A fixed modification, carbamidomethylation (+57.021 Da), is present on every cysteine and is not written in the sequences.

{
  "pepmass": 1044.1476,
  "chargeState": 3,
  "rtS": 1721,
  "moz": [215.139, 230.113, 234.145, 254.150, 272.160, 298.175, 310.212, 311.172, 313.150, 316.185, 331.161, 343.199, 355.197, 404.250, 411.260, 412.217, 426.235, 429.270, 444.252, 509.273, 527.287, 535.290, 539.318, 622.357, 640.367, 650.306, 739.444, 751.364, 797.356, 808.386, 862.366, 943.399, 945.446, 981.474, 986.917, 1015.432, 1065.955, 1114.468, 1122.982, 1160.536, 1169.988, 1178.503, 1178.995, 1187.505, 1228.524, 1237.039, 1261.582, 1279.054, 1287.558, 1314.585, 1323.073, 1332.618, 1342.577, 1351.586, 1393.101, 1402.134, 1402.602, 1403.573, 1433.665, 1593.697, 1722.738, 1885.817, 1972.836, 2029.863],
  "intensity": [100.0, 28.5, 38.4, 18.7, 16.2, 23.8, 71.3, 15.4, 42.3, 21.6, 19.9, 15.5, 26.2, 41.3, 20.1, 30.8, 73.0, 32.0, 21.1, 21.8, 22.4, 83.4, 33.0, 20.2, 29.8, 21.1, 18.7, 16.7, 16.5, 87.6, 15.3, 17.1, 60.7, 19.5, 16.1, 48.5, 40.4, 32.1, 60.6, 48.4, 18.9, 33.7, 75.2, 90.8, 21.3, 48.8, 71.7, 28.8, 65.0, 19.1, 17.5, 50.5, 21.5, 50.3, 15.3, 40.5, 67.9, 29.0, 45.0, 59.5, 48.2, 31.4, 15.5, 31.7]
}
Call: LTITGATVENTGSYECTATNTHGTDMGLSK [very strong]
Molecular formula: C128H208N36O51S2; Intensity explained: 78%; Bonds covered: 23 of 29
Ion assignments: 215.139 [b2]; 1187.505 [y22^2]; 808.386 [y8]; 535.290 [y5]; 1178.995 [y22-NH3^2]; 1261.582 [y12]; 310.212 [b3-H2O]; 1287.558 [y24^2]; 945.446 [y9]; 1122.982 [y21^2]; 1593.697 [y15]; 1332.618 [y13]; 1351.586 [y26^2]; 1237.039 [y23^2]; 1015.432 [y19^2]; 1160.536 [y11]; 1722.738 [y16]; 1433.665 [y14]; 404.250 [y4]; 1065.955 [y20^2]; 234.145 [y2]; 1178.503 [y22-H2O^2]; 539.318 [b6-H2O]; 1114.468 [y21-NH3^2]; 429.270 [b4]; 2029.863 [y19]; 1885.817 [y17]; 640.367 [b7-H2O]; 1279.054 [y24-NH3^2]; 230.113 [internal TGA]; 298.175 [internal TIT-H2O]; 316.185 [internal TIT]; 1342.577 [y26-H2O^2]; 1228.524 [y23-NH3^2]; 411.260 [b4-H2O]; 331.161 [internal TGAT]; 254.150 [internal ITG-H2O]; 1323.073 [y25^2]; 943.399 [y17^2]; 751.364 [y7]; 797.356 [y15^2]; 272.160 [internal ITG]; 986.917 [y18^2]; 343.199 [internal ITGA]; 1972.836 [y18]; 1393.101 [y27-H2O^2]

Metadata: The sample was sourced from Pocillopora acuta. Digestion protease: trypsin. Data were collected with HCD fragmentation on Q Exactive HF.